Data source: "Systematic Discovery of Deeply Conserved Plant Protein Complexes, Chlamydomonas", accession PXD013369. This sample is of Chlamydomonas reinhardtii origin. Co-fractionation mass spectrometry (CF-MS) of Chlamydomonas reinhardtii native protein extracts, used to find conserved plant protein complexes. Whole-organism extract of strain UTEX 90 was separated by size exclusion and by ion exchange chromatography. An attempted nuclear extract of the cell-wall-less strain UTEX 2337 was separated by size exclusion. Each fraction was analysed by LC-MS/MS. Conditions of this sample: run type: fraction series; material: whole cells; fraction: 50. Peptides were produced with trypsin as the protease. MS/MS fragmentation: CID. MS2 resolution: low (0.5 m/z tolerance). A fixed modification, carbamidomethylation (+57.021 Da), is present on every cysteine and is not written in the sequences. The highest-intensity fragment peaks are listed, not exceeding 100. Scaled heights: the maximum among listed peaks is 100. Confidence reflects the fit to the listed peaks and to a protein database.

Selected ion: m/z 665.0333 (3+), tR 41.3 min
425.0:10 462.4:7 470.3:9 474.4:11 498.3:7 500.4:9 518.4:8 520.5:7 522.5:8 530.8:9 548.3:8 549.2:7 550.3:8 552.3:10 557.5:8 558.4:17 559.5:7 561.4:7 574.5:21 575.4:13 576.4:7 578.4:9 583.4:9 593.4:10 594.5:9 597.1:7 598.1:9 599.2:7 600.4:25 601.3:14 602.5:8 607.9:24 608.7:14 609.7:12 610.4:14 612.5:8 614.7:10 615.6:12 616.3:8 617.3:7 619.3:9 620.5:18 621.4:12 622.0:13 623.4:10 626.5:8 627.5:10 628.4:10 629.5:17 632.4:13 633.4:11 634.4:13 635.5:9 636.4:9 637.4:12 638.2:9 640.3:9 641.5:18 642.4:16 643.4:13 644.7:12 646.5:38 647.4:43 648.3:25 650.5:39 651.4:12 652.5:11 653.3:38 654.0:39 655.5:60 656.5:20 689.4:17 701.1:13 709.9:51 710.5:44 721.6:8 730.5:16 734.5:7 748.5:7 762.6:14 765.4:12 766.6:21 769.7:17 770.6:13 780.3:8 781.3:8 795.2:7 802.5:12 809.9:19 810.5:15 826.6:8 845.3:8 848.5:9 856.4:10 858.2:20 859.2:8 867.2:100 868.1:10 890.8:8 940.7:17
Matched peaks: 462.4 b4, 470.3 y4, 530.8 y9²⁺, 574.5 y10²⁺, 583.4 y5, 653.3 y12²⁺, 709.9 y13²⁺, 762.6 b14²⁺, 766.6 y14²⁺, 848.5 y7, 867.2 y16²⁺, 940.7 y17²⁺
Possible peptides: {"IFNSLLSASPDHKLPTPR": 0.99}
Backbone bonds with an ion: 10 of 17
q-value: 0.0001
Source protein: GYF domain-containing protein (CHLRE_04g225350v5, A0A2K3DUJ0)
Protein positions: 302-319